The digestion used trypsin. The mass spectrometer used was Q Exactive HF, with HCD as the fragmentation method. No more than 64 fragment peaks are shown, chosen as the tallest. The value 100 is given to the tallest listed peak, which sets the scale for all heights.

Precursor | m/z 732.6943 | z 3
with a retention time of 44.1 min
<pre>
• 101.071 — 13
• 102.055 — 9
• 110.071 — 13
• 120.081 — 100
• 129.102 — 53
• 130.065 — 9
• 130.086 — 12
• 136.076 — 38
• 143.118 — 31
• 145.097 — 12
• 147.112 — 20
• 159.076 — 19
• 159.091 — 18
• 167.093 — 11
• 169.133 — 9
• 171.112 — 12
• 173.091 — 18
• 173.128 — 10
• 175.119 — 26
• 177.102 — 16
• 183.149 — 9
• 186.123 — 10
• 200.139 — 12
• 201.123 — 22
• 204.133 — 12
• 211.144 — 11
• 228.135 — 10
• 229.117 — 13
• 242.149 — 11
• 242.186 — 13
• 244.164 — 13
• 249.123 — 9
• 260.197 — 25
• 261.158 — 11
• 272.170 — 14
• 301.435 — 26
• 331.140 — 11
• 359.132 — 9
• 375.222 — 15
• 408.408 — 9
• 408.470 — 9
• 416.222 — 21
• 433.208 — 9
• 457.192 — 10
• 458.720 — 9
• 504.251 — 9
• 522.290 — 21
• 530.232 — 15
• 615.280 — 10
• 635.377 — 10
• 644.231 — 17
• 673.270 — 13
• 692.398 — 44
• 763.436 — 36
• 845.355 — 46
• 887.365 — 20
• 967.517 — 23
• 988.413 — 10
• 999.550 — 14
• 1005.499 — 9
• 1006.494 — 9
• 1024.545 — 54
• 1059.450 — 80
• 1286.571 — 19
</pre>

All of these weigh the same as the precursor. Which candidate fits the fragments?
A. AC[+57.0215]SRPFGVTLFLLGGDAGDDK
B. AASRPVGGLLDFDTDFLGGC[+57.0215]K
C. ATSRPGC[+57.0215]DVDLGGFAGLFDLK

Candidate C: ATSRPGC[+57.0215]DVDLGGFAGLFDLK.

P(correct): 99%
What each peak is: 120.08 (F immonium) | 129.10 (y1-H2O) | 130.09 (y1-NH3) | 143.12 (LG-CO internal) | 145.10 (a2) | 147.11 (y1) | 171.11 (LG internal) | 173.09 (b2) | 201.12 (DL-CO internal) | 228.14 (LGG internal) | 229.12 (DL internal) | 242.15 (AGL internal) | 242.19 (y2-H2O) | 260.20 (y2) | 261.16 (LF internal) | 375.22 (y3) | 416.22 (b4) | 433.21 (GLFD internal) | 522.29 (y4) | 530.23 (b10^2) | 615.28 (b12^2) | 635.38 (y5) | 644.23 (PGC[+57.0215]DVD internal) | 692.40 (y6) | 763.44 (y7) | 845.36 (b8) | 967.52 (y9) | 1024.55 (y10) | 1059.45 (b10) | 1286.57 (b13)